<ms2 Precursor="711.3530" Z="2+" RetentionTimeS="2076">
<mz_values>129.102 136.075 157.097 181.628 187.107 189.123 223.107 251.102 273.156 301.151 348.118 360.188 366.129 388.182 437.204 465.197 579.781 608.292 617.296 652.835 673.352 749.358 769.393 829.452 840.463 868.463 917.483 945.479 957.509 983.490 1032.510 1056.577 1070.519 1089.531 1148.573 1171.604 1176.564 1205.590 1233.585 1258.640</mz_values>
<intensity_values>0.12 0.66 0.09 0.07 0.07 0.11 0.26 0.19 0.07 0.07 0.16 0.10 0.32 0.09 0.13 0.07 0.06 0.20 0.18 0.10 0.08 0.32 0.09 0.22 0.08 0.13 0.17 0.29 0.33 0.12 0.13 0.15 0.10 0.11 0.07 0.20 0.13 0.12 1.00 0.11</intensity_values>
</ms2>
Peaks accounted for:
y2+ 189.123
y8+ 673.352
y9+ 829.452
y10+ 957.509
y11+ 1056.577
y12+ 1171.604
y13+ 1258.640
b2+ 251.102
b3+ 366.129
b4+ 465.197
b6+ 749.358
b8+ 945.479
b9+ 1032.510
b10+ 1089.531
b11+ 1176.564
b12+ 1233.585
b12++ 617.296
b3-H2O+ 348.118
b11-H2O++ 579.781
b12-H2O++ 608.292
a2+ 223.107
a4+ 437.204
a8+ 917.483
a11+ 1148.573
a12+ 1205.590
internal GV-CO 129.102
internal GV 157.097
internal VS 187.107
internal GSGV 301.151
immonium Y 136.075
Shortlist:
1. YSDVQRPVSGSGVA (secure, 99%)
Theoretical neutral mass: 1420.6947 Da; Precursor error: -2.3 ppm; Bond coverage: 11 of 13; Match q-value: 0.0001; Measured neutral mass: 1420.691 Da

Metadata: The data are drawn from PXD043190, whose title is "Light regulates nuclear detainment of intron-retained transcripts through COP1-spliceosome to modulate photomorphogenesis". Material from Arabidopsis thaliana was analysed. Immunoprecipitation of tagged DCS proteins, on-bead Lys-C/trypsin digestion, StageTip cleanup; Easy-nLC 1200 with a 35 cm C18 column, 75 min gradient; Orbitrap Eclipse DDA with HCD fragmentation and ion-trap MS2. The sample: genotype: DCS3 overexpression (HA tag); treatment: immunoprecipitation bait DCS3 (HA tag). Digestion was done with trypsin. The fragments were produced by HCD.